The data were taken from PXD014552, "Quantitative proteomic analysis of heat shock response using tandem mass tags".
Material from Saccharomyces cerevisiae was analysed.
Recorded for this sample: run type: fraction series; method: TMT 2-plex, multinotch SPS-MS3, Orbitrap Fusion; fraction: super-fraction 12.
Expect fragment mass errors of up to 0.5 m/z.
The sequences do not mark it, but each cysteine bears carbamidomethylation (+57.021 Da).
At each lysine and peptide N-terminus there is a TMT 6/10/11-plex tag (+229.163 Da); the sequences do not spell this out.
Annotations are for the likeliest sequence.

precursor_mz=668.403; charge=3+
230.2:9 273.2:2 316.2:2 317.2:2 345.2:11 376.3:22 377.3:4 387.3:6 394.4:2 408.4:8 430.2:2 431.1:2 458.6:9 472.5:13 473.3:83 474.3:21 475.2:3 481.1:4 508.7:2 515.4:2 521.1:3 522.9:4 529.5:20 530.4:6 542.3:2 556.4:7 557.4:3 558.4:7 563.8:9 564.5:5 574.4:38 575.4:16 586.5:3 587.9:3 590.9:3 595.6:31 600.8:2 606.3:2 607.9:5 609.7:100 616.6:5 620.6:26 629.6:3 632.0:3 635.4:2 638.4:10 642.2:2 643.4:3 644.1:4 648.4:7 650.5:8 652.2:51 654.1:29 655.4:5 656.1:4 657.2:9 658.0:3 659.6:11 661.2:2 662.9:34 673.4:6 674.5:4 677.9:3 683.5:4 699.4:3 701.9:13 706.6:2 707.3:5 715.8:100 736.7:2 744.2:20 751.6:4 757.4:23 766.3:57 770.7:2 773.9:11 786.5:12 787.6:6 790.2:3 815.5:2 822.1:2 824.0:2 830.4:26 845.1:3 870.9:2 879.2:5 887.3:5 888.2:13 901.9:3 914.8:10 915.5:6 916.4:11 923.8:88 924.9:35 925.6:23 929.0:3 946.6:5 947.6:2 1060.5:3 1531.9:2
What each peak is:
a1: 317.2
b1: 345.2
y1: 376.3
y1 isotope: 377.3
a2: 430.2
b4^2+: 472.5
y2: 473.3
y2 isotope: 474.3
b5^2+: 529.5
y3-18: 556.4
y3: 574.4
y3 isotope: 575.4
b6^2+: 609.7
y4-18: 655.4
y4: 673.4
b8^2+: 715.8
b9-17^2+ or b9-18^2+: 757.4
b9^2+: 766.3
y9^2+: 773.9
y5: 786.5
b3: 815.5
y10^2+: 830.4
y6: 946.6
y6 isotope: 947.6
Likeliest peptide: DIKQNCLVTPK 0.99
Mods: only the fixed ones | Matched intensity: 48% | Bond coverage: 10 of 10 | Protein: Transcriptional regulator MIT1 (MIT1, P40002) | Organism: Saccharomyces cerevisiae | Order taken from the database: none